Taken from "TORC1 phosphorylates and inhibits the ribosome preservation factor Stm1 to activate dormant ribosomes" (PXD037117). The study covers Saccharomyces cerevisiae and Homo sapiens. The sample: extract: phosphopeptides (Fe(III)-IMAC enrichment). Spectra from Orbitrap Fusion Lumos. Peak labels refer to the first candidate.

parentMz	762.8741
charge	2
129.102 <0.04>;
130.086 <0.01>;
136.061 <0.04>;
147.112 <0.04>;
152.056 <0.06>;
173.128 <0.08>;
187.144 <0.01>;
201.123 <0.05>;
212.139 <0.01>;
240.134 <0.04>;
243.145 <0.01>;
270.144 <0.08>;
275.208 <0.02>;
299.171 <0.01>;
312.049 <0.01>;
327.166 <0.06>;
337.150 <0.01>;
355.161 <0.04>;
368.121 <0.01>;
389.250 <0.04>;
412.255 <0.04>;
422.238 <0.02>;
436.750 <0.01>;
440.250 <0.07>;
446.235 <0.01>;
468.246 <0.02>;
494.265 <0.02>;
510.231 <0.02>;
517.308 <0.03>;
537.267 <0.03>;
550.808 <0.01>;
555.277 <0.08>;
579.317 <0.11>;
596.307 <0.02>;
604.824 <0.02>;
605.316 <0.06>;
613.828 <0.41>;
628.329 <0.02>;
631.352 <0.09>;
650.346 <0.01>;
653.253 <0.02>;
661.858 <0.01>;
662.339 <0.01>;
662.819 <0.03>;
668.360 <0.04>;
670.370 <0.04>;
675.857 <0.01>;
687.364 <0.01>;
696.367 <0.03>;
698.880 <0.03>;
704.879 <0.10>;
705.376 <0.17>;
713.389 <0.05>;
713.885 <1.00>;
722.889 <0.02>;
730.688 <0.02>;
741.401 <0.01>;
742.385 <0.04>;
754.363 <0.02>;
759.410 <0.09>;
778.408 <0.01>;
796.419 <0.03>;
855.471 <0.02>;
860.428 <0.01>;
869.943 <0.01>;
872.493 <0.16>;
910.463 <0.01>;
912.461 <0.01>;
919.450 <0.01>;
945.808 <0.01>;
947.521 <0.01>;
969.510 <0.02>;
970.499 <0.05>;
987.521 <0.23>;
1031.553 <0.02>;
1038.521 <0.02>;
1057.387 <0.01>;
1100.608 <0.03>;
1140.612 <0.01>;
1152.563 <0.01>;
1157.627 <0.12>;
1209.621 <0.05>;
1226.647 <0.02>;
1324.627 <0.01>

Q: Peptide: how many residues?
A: Length: 13 residues.

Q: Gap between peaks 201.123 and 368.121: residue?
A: The interval measures 166.998 and matches serine (S) with phosphorylation, residue mass 166.998.

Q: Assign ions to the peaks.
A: 147.112 y1 +K | 275.208 y2 +K | 389.250 y3 +N | 517.308 y4 +Q | 631.352 y5 +N | 759.410 y6 +Q | 872.493 y7 +L | 436.750 y7++ | 987.521 y8 +D | 494.265 y8++ | 1100.608 y9 +L | 550.808 y9++ | 1157.627 y10 +G | 579.317 y10++ | 1324.627 y11 +S[Phospho] | 662.819 y11++ | 201.123 b2 +SL | 368.121 b3 +S[Phospho] | 653.253 b6 +GLD | 129.102 y1-H2O | 130.086 y1-NH3 | 742.385 y6-NH3 | 855.471 y7-NH3 | 969.510 y8-H2O | 970.499 y8-NH3 | 1226.647 y11-H3PO4 | 613.828 y11-H3PO4++ | 670.370 y12-H3PO4++ | 270.144 b3-H3PO4 | 327.166 b4-H3PO4 | 440.250 b5-H3PO4 | 555.277 b6-H3PO4 | 668.360 b7-H3PO4 | 796.419 b8-H3PO4 | 910.463 b9-H3PO4 | 1038.521 b10-H3PO4 | 1152.563 b11-H3PO4 | 173.128 a2 | 713.885 parent-H3PO4++ | 754.363 parent-NH3++ | 243.145 NK internal

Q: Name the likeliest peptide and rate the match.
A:
  SLS[Phospho]GLDLQNQNKK | confident